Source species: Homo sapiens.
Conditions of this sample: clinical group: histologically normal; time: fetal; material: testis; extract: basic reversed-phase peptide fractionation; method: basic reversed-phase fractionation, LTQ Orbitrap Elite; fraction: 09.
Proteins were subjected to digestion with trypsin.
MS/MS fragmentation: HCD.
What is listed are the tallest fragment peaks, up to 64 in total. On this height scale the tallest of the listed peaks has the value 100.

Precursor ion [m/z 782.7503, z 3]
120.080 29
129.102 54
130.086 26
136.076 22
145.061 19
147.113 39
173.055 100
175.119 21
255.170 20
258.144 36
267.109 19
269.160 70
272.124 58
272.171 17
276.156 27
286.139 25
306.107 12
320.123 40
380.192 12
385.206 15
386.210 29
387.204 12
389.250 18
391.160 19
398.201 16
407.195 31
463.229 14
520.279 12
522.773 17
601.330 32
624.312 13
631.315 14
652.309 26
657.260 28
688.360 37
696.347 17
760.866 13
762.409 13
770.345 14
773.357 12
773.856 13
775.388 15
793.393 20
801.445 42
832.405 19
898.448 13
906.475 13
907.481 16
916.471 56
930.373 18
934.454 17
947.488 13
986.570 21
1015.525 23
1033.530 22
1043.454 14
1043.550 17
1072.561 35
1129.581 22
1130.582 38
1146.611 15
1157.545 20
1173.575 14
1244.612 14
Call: [Carbamyl]-EVLPEHVSVLQGVDLSPDITR, 99%
Mods: carbamylation on the N-terminus
Monoisotopic mass: 2345.2227 Da
Bond coverage: 13 of 20
Protein match: EPM2A-interacting protein 1 (EPM2AIP1, Q7L775)
Position in protein: 131-151
Protein's organism: Homo sapiens
Neutral mass: 2345.229 Da
Order not fixed by the main ion series: P4-S8, G12-V13, P17-D18, I19-T20
Fragment ions: 145.06: a1; 173.06: b1; 175.12: y1; 272.12: b2; 385.21: b3; 389.25: y3; 463.23: int. PEHV; 601.33: y5; 688.36: y6; 801.45: y7; 916.47: y8; 934.45: b8; 1033.53: b9; 1072.56: y10; 1146.61: b10